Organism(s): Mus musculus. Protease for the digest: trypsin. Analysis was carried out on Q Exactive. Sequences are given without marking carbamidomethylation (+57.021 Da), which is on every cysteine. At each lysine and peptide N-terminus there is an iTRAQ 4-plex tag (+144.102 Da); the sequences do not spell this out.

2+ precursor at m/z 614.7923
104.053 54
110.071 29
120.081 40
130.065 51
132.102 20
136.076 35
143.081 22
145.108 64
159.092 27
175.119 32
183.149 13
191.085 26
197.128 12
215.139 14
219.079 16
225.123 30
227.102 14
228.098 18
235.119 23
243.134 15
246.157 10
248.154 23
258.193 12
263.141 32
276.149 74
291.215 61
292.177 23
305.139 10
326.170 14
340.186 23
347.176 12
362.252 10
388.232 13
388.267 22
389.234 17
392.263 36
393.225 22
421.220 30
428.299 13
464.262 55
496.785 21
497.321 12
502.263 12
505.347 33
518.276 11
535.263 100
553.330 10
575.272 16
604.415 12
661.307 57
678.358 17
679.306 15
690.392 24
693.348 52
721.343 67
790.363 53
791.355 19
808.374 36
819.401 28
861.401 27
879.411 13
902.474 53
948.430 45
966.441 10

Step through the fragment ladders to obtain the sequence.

Converting the precursor at m/z 614.7923 (2+) to neutral mass gives 1227.570 Da.

b ions in order from the N-terminus, measured from a proton (1.007):
b1 292.177: +291.170 = F with the terminal +144.10
b2 421.220: +129.043 = E
b3 535.263: +114.043 = N
b4 721.343: +186.080 = W
b5 808.374: +87.031 = S
b6 879.411: +71.037 = A
b7 966.441: +87.030 = S
Delta (MH+ - H2O - last b): 244.13 = a gap, perhaps F + P, or L/I + M

These steps get as far as FENWSAS<gap 244.13>, leaving the gaps open.

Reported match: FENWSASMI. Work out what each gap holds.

MI accounts for the 244.13 gap (calc. 244.125).
Its calculated mass is 1227.572 Da, and the precursor gives 1227.570.

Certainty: near certain, 99%
Assigned peaks: 535.263: b3, 721.343: b4, 145.108: whole tag, 104.053: Imm-M, 790.363: b5-H2O, 693.348: a4, 948.430: b7-H2O, 120.081: Imm-F, 808.374: b5, 263.141: y2, 421.220: b2, 861.401: b6-H2O, 159.092: Imm-W, 292.177: b1, 393.225: a2, 132.102: y1, 791.355: b5-NH3, 879.411: b6, 966.441: b7